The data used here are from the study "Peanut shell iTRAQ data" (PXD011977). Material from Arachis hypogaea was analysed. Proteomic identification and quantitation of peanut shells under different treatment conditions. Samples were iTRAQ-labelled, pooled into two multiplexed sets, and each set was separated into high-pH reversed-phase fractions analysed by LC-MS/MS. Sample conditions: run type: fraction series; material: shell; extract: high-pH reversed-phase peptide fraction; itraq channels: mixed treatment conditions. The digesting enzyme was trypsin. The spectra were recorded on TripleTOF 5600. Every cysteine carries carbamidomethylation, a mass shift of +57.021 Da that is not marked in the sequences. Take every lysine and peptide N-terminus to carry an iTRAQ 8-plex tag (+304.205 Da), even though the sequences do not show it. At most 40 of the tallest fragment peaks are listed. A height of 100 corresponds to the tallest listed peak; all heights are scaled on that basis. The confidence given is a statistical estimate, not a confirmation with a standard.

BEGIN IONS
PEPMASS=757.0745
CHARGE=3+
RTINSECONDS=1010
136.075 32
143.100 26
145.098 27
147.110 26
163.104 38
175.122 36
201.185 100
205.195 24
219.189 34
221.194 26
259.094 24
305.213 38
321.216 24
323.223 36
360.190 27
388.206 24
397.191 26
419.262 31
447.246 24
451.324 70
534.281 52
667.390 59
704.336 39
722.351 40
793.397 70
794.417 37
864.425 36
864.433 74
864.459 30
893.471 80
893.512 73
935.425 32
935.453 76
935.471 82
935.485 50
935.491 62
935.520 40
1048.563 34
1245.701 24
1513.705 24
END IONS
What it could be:
1. NDSTAAAIGASLPESEK [0.99]
Chemical formula: C82[13C]14H161N25[15N]2O35
Theoretical neutral mass: 2268.2059 Da
Precursor error: -1.9 ppm
Intensity explained: 25%
Bond coverage: 7 of 16
Protein match: Transcription factor CBF/NF-Y/archaeal histone domain-containing protein (Ahy_A08g040603, A0A445BZR7)
Residues: 233-249
Taxon: Arachis hypogaea
Fragment matches:
m/z 305.21: intact tag
m/z 447.25: y5(2+)
m/z 534.28: b2
m/z 667.39: y3
m/z 793.40: b5
m/z 864.43: b6
m/z 935.47: b7
m/z 1048.56: b8